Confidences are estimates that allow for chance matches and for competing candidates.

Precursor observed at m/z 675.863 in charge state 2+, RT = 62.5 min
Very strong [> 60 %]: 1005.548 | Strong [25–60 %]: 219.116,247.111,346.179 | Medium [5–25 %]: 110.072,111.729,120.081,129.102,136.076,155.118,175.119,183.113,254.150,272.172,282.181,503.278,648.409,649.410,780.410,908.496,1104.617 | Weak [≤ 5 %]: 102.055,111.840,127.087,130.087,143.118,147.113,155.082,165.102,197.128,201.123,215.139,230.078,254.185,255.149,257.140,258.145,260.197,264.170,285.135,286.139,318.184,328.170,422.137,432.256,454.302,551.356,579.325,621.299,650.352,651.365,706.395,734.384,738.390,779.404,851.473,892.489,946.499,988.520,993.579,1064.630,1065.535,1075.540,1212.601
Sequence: M[Oxidation]VVPGLD[Dehydrated]GAQIPR (85%)
Mods: oxidation on M1 and dehydration on D7; Formula: C59H99N17O17S; Calculated monoisotopic mass: 1349.7126 Da; Intensity explained: 66%; Source protein: Fatty acid synthase (FASN, P49327); Protein positions: 1159-1171; Taxon: Homo sapiens; Observed mass: 1349.711 Da; Order taken from the database: M1-V2, D7-I11
Peak annotations:
| m/z | ion |
|---|---|
| 1005.548 | y10 |
| 247.111 | b2 |
| 346.179 | b3 |
| 219.116 | a2 |
| 503.278 | y10²⁺ |
| 282.181 | b3-CH4SO |
| 175.119 | y1 |
| 908.496 | y9 |
| 1104.617 | y11 |
| 254.150 | VPG internal |
| 183.113 | b2-CH4SO |
| 272.172 | y2 |
| 738.390 | y7 |
| 127.087 | PG-CO internal |
| 851.473 | y8 |
| 988.520 | y10-NH3 |
| 328.170 | b3-H2O |
| 155.082 | PG internal |
| 318.184 | a3 |
| 197.128 | VP internal |
| 255.149 | y2-NH3 |

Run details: Material from Homo sapiens was analysed. Proteolysis: trypsin. Mass spectrometer Q Exactive Plus, fragmentation HCD.